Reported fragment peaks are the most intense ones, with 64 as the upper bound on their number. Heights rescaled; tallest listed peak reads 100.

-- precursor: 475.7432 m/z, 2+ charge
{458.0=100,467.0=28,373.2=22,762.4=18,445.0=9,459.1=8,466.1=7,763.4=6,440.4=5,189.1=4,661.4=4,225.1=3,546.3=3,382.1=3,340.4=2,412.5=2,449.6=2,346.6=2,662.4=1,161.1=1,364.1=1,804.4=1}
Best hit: TSTDSLAQK, confident
Molecular formula: C38H67N11O17
Calculated monoisotopic mass: 949.4716 Da
Bond coverage: 4 of 8
Organism: Synechocystis sp.
Peptide ends: one end was not made by the enzyme
Labelled peaks: 546.3 [y5]; 661.4 [y6]; 762.4 [y7]; 189.1 [b2]; 804.4 [b8]; 467.0 [parent-H2O^2]; 662.4 [y6+i]; 763.4 [y7+i]

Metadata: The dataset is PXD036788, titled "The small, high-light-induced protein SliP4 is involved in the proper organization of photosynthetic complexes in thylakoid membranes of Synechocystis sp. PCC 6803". The analysed material came from Synechocystis sp. PCC 6803. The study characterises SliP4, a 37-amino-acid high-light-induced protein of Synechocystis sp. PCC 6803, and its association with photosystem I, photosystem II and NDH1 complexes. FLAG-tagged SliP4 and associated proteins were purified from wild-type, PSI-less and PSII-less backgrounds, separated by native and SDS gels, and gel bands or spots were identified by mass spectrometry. The sample was digested using trypsin. Mass spectrometer used: LTQ Orbitrap Velos. Low-resolution MS/MS; allow 0.5 m/z on fragment masses.